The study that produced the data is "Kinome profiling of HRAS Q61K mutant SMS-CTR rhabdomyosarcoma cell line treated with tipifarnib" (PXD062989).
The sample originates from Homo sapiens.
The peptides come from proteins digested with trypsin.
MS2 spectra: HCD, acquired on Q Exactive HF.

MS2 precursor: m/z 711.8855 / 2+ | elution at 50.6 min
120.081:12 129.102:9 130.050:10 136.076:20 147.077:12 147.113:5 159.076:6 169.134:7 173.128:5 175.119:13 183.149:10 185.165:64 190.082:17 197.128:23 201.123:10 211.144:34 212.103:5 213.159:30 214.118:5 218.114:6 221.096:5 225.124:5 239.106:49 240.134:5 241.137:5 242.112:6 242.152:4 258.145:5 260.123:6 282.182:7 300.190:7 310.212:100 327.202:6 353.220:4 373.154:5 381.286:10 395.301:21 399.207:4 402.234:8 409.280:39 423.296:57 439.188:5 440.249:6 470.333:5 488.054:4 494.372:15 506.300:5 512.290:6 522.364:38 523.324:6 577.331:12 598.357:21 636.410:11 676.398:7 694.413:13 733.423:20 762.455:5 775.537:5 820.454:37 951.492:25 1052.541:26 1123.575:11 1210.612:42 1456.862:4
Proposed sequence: LVSATMSGVTTSLR [confident]
Elemental formula: C59H107N17O21S | Calculated mass: 1421.7548 Da | Intensity explained: 33% | Backbone bonds with an ion: 9 of 13 | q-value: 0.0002 | Precursor neutral mass: 1421.756 Da
Marked peaks: 175.119 = y1; 577.331 = y5; 676.398 = y6; 733.423 = y7; 820.454 = y8; 951.492 = y9; 1052.541 = y10; 1123.575 = y11; 1210.612 = y12; 213.159 = b2; 300.190 = b3; 282.182 = b3-H2O; 353.220 = b4-H2O; 185.165 = a2; 240.134 = int(VSA-H2O); 242.112 = int(SAT-H2O); 258.145 = int(VSA); 260.123 = int(SAT)